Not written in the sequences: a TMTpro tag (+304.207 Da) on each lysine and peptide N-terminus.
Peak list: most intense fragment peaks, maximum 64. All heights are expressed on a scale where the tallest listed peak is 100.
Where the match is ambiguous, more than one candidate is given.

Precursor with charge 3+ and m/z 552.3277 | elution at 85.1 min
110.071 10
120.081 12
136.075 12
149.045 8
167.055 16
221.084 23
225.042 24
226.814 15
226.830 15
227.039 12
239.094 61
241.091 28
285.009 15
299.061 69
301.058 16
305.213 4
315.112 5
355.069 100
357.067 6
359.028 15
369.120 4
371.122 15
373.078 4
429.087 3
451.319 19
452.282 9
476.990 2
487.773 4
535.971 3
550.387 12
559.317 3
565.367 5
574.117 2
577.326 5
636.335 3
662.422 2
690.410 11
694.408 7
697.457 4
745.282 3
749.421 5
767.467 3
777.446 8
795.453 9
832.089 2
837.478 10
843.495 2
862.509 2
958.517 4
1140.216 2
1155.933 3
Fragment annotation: 451.319 y1; 550.387 y2; 697.457 y3; 452.282 b1; 565.367 b2; 694.408 b3; 795.453 b4; 958.517 b5; 843.495 y4-17; 777.446 b4-18; 120.081 immonium F; 136.075 immonium Y; 305.213 whole tag
Peptide: FIETYFVK
Estimated confidence: confident
Mods: only the fixed ones
Elemental formula: C69[13C]14H125N11[15N]4O19
Precursor mass error: -0.9 ppm
Intensity explained: 17%
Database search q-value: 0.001
Precursor neutral mass: 1653.961 Da
Order not fixed by the main ion series: none

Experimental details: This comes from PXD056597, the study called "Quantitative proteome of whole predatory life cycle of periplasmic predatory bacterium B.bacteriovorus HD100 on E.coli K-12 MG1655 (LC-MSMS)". Organism(s): Bdellovibrio bacteriovorus HD100. Digested with trypsin. Recorded on Orbitrap Fusion Lumos.